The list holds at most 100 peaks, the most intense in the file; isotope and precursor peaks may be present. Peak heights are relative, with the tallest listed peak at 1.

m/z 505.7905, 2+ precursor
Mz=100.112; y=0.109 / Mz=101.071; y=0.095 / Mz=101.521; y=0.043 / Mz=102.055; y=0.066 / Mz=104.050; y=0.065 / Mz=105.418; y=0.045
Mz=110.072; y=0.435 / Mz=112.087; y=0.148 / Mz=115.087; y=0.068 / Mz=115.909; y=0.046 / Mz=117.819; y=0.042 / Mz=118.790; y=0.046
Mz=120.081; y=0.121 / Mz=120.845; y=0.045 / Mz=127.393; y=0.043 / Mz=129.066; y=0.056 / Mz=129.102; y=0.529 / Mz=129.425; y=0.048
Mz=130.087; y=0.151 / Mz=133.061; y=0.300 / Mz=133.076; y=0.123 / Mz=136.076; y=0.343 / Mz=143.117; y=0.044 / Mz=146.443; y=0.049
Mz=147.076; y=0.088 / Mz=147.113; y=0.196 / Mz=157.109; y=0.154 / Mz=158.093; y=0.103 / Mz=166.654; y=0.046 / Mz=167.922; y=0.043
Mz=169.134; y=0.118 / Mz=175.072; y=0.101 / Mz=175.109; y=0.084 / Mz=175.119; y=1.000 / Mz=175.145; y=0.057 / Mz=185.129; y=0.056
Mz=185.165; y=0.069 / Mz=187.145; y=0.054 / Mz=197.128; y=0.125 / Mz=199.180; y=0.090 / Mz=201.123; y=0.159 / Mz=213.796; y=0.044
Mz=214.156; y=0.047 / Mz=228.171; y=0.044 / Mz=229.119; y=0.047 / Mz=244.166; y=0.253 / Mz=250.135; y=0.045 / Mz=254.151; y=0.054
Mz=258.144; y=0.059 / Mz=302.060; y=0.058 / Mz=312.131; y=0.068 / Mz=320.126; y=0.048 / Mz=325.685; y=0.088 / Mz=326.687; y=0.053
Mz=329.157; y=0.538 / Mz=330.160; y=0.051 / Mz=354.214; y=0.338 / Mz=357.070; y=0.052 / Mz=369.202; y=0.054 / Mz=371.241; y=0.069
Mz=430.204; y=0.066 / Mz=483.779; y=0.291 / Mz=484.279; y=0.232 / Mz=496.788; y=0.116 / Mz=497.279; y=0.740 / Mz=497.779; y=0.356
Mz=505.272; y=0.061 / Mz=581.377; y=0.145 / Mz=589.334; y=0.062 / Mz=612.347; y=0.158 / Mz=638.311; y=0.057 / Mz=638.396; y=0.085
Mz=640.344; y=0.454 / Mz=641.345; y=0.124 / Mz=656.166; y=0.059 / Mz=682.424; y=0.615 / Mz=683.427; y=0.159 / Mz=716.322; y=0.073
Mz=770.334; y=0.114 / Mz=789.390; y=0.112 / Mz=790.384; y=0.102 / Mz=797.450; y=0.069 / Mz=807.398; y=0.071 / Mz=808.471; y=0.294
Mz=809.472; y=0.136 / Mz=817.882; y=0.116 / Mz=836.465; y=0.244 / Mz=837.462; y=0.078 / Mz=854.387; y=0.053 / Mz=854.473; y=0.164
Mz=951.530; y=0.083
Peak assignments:
mz,ion
175.119,y1
497.279,parent-NH3(2+)
682.424,y6
329.157,b3
640.344,b6
497.779,parent-NH3(2+)+i
354.214,y3-NH3
808.471,a8
836.465,b8
854.473,y8
683.427,y6+i
612.347,a6
157.109,y1-H2O
112.087,immonium R-NH3
581.377,y5
809.472,a8+i
197.128,PV internal
641.345,b6+i
169.134,PV-CO internal
496.788,parent-H2O(2+)
158.093,y1-NH3
837.462,b8+i
371.241,y3
797.450,y7
312.131,b3-NH3
430.204,b4
369.202,b7(2+)
330.160,b3+i
Candidate peptides:
#1 RGDTPLPVR	99%
Formula: C43H75N15O13
Cleavages seen: 7 of 8

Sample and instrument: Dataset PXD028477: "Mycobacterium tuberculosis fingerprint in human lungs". Species in the dataset: Homo sapiens and Mycobacterium tuberculosis H37Rv. Sample conditions: material: exhaled breath condensate; extract: total protein, trypsin digest. The digesting enzyme was trypsin. The instrument used was Q Exactive HF-X.